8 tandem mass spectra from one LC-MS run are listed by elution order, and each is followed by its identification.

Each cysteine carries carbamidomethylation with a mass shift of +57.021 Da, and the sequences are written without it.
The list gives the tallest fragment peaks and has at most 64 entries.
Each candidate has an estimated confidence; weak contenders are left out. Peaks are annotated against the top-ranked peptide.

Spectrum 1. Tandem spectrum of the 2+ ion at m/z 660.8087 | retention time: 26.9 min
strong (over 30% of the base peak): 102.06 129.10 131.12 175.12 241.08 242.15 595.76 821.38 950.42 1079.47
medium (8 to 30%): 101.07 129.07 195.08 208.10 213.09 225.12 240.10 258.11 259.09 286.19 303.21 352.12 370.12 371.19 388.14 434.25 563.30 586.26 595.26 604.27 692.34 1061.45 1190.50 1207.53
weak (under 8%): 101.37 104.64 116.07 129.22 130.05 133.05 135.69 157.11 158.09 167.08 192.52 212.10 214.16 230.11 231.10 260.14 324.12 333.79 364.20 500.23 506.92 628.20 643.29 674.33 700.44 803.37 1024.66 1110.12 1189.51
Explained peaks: 101.07 [immonium Q], 102.06 [immonium E], 157.11 [y1-H2O], 158.09 [y1-NH3], 175.12 [y1], 214.16 [a2], 225.12 [b2-NH3], 230.11 [int(QE-CO)], 231.10 [int(EE-CO)], 240.10 [int(QE-H2O)], 241.08 [int(EE-H2O)], 242.15 [b2], 258.11 [int(QE)], 259.09 [int(EE)], 260.14 [int(MK)], 286.19 [y2-NH3], 303.21 [y2], 370.12 [int(EEE-H2O)], 371.19 [b3], 388.14 [int(EEE)], 434.25 [y3], 500.23 [b4], 563.30 [y4], 595.26 [y9-H2O^2], 595.76 [y9-NH3^2], 604.27 [y9^2], 674.33 [y5-H2O], 692.34 [y5], 803.37 [y6-H2O], 821.38 [y6], 950.42 [y7], 1061.45 [y8-H2O], 1079.47 [y8], 1189.51 [y9-H2O], 1190.50 [y9-NH3], 1207.53 [y9]
Proposed peptides:
1) IQEEEEEMKR: very strong, 99%
Precursor mass error: +0.1 ppm; Precursor neutral mass: 1319.603 Da

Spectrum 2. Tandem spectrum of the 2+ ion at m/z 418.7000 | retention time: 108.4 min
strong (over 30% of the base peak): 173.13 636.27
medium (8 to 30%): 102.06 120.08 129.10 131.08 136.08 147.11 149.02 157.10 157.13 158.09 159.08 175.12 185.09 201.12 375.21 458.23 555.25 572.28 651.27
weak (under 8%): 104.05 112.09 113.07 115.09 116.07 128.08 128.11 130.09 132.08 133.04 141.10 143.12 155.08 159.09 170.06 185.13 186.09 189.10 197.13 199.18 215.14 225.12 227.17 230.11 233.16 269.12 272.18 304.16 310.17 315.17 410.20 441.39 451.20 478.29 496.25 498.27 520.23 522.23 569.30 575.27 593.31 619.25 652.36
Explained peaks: 102.06 [immonium E], 104.05 [immonium M], 112.09 [immonium R-NH3], 158.09 [y1-NH3], 173.13 [a2], 175.12 [y1], 201.12 [b2], 304.16 [y2], 315.17 [b3], 451.20 [y3], 458.23 [y4-CH4SO], 522.23 [y4], 572.28 [y5-CH4SO], 619.25 [y5-NH3], 636.27 [y5]
Proposed peptides:
1) SLNAM[Oxidation]ER: very strong, 98%
Precursor mass error: -0.4 ppm; Precursor neutral mass: 835.385 Da

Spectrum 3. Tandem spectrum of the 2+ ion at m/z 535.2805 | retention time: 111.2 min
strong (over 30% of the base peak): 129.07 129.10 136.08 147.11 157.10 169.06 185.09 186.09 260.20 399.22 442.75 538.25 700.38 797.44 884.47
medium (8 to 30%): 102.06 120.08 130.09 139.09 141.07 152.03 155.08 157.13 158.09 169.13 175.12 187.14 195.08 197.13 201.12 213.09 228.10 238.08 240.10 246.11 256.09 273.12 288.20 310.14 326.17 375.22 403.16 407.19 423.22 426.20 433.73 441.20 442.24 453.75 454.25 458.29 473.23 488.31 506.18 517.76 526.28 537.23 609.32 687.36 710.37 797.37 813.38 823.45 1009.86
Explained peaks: 129.10 [y1-H2O], 130.09 [y1-NH3], 147.11 [y1], 157.10 [int(SP-CO)], 158.09 [a2], 169.06 [b2-NH3], 185.09 [int(SP)], 186.09 [b2], 213.09 [int(PD)], 256.09 [b3-NH3], 260.20 [y2], 273.12 [b3], 310.14 [int(PPD)], 326.17 [int(PDI)], 375.22 [y3], 399.22 [y7^2], 423.22 [int(PPDI)], 433.73 [y8-H2O^2], 441.20 [int(PDID)], 488.31 [y4], 538.25 [int(PPDID)], 700.38 [y6], 797.44 [y7], 884.47 [y8]
Proposed peptides:
1) GQSPPDIDLK: very strong, 99%
Precursor mass error: +1.2 ppm; Precursor neutral mass: 1068.546 Da

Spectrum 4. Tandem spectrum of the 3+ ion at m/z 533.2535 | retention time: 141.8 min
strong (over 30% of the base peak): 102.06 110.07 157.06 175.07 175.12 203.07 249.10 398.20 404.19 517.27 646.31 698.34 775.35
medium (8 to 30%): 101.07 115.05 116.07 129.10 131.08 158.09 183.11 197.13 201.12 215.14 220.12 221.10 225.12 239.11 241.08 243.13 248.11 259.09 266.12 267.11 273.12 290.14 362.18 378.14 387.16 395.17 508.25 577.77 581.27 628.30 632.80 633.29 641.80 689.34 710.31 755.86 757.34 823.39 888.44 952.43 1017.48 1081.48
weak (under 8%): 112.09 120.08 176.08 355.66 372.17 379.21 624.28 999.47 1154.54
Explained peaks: 101.07 [immonium Q], 102.06 [immonium E], 110.07 [immonium H], 112.09 [immonium R-NH3], 158.09 [y1-NH3], 175.07 [a2], 175.12 [y1], 203.07 [b2], 215.14 [int(EL-CO)], 225.12 [int(EL-H2O)], 239.11 [int(HE-CO)], 241.08 [int(EE-H2O)], 243.13 [int(EL)], 249.10 [int(HE-H2O)], 259.09 [int(EE)], 266.12 [int(QH)], 267.11 [int(HE)], 273.12 [y2-NH3], 290.14 [y2], 355.66 [b6^2], 372.17 [int(ELE)], 379.21 [int(IQH)], 387.16 [y3-NH3], 395.17 [int(QHE)], 404.19 [y3], 508.25 [int(IQHE)], 517.27 [y4], 577.77 [y9^2], 581.27 [b5], 628.30 [y5-H2O], 632.80 [y10-H2O^2], 633.29 [y10-NH3^2], 641.80 [y10^2], 646.31 [y5], 689.34 [y11-H2O^2], 698.34 [y11^2], 710.31 [b6], 755.86 [y12^2], 757.34 [y6-H2O], 775.35 [y6], 823.39 [b7], 888.44 [y7], 952.43 [b8], 999.47 [y8-H2O], 1017.48 [y8], 1081.48 [b9], 1154.54 [y9]
Proposed peptides:
1) SDIQHELEELNDR: very strong, 99%
Precursor mass error: +0.4 ppm; Precursor neutral mass: 1596.739 Da

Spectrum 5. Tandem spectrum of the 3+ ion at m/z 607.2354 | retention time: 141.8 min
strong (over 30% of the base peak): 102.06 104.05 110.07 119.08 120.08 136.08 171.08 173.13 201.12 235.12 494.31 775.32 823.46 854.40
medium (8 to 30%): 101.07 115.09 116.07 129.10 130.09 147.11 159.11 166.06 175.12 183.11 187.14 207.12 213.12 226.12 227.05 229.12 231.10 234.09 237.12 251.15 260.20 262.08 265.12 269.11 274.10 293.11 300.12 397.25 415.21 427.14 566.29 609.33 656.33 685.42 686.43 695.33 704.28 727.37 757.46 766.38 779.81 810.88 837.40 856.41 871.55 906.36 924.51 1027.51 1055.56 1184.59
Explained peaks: 102.06 [immonium E], 104.05 [immonium M], 110.07 [immonium H], 120.08 [immonium F], 129.10 [y1-H2O], 130.09 [y1-NH3], 147.11 [y1], 234.09 [a2], 262.08 [b2], 415.21 [y3], 427.14 [int(CEH)], 704.28 [y5], 775.32 [y6], 779.81 [y13^2], 906.36 [y7]
Proposed peptides:
1) TCSTEFGMMACEHMK: strong, 90%
Precursor mass error: -1.3 ppm; Precursor neutral mass: 1818.684 Da

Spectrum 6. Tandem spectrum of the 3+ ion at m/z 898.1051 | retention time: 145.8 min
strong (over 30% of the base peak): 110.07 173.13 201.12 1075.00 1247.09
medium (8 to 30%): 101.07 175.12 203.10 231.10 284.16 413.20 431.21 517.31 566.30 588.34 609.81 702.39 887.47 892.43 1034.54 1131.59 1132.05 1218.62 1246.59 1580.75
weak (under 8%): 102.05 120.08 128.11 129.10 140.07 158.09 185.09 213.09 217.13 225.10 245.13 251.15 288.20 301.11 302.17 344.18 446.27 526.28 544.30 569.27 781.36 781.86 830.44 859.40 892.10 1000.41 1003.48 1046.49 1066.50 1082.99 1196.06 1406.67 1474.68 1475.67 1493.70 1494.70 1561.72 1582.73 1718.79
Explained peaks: 101.07 [immonium Q], 102.05 [immonium E], 110.07 [immonium H], 120.08 [immonium F], 158.09 [y1-NH3], 173.13 [a2], 175.12 [y1], 185.09 [int(SP)], 201.12 [b2], 203.10 [int(TE-CO)], 213.09 [int(TE-H2O)], 217.13 [int(PF-CO)], 225.10 [int(HS)], 231.10 [int(TE)], 245.13 [int(PF)], 251.15 [int(LH)], 284.16 [b3-H2O], 288.20 [y2], 302.17 [b3], 344.18 [int(TEI)], 413.20 [b4-H2O], 431.21 [b4], 446.27 [y4], 517.31 [y5], 526.28 [b5-H2O], 544.30 [b5], 566.30 [y11^2], 588.34 [y6], 609.81 [y12^2], 702.39 [y7], 781.36 [b16^2], 781.86 [b16^2+i], 830.44 [y8], 859.40 [y17^2], 887.47 [y9], 892.10 [precursor-H2O^3], 892.43 [precursor-NH3^3], 1034.54 [y10], 1046.49 [y21^2], 1066.50 [y22-NH3^2], 1075.00 [y22^2], 1131.59 [y11], 1196.06 [y24^2], 1218.62 [y12], 1246.59 [y25^2], 1247.09 [y25^2+i], 1406.67 [y14], 1474.68 [b15], 1475.67 [b15+i], 1561.72 [b16], 1580.75 [y16]
Proposed peptides:
1) TVTEIGSSSLHSSGMSPFGQNAASAIR: very strong, 99%
Precursor mass error: +0.5 ppm; Precursor neutral mass: 2691.293 Da

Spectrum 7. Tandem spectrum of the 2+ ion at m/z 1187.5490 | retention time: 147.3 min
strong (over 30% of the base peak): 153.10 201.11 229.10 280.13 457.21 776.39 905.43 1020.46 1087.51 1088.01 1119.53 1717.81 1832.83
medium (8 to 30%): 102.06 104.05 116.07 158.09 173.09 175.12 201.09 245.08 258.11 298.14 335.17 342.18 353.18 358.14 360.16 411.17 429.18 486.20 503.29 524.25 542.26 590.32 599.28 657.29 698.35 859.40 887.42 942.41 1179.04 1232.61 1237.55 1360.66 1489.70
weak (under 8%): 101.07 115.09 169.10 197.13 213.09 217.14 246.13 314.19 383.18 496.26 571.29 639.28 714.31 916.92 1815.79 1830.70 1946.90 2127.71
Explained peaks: 101.07 [immonium Q], 102.06 [a1], 104.05 [immonium M], 158.09 [y1-NH3], 169.10 [int(AP)], 173.09 [a2], 175.12 [y1], 201.09 [b2], 201.11 [int(PM-CO)], 213.09 [int(DP)], 229.10 [int(PM)], 245.08 [int(DE)], 258.11 [int(EQ)], 280.13 [b3-H2O], 298.14 [b3], 342.18 [int(PMI)], 358.14 [int(PME)], 360.16 [int(MID)], 411.17 [b4-H2O], 429.18 [b4], 457.21 [int(PMID)], 486.20 [int(PMEQ)], 503.29 [y4], 524.25 [b5-H2O], 542.26 [b5], 590.32 [y5], 599.28 [int(PMEQI)], 639.28 [b6-H2O], 657.29 [b6], 698.35 [int(PMEQIV)], 776.39 [y7], 859.40 [y15^2], 887.42 [y8-H2O], 905.43 [y8], 916.92 [y16^2], 1020.46 [y9], 1087.51 [y19^2], 1088.01 [y19^2+i], 1119.53 [y10], 1179.04 [precursor-NH3^2], 1232.61 [y11], 1360.66 [y12], 1489.70 [y13], 1717.81 [y15], 1815.79 [y16-NH3], 1832.83 [y16]
Proposed peptides:
1) EAPMIDPMEQIVDEGESSQIR: very strong, 99%
Precursor mass error: +0.3 ppm; Precursor neutral mass: 2373.083 Da

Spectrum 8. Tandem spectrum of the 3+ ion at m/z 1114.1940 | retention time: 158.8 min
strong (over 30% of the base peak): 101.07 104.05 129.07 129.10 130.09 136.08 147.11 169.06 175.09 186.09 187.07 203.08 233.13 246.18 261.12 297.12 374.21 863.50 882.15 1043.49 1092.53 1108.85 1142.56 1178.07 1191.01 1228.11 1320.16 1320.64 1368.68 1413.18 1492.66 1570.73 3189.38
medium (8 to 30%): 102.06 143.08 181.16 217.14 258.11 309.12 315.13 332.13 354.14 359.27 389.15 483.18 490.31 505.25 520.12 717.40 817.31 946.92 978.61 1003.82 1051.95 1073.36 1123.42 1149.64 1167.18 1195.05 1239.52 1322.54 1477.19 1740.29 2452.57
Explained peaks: 101.07 [immonium Q], 102.06 [immonium E], 104.05 [immonium M], 129.10 [y1-H2O], 130.09 [y1-NH3], 136.08 [immonium Y], 147.11 [y1], 175.09 [a2], 203.08 [b2], 246.18 [y2], 258.11 [int(AEG)], 297.12 [int(EGQ-H2O)], 315.13 [int(EGQ)], 332.13 [b3], 359.27 [y3], 374.21 [int(PYL)], 389.15 [b4], 490.31 [y4], 505.25 [int(PYLM)], 717.40 [int(PYLMLV)], 863.50 [y7], 1003.82 [y27^3], 1092.53 [y18^2], 1239.52 [b23^2]
Proposed peptides:
1) MAEGQGEGQVAVVEYRDEEDGEVPYLMLVK: strong, 90%
Precursor mass error: -1.1 ppm; Precursor neutral mass: 3339.560 Da

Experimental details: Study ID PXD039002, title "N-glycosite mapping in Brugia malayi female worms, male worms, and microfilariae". This one is from Brugia malayi. Recorded for this sample: material: whole worms; time: adult male; treatment: PNGase F deglycosylation in 18O water; extract: total tryptic peptides (no enrichment). Digestion enzyme: trypsin. For these measurements the instrument was Q Exactive.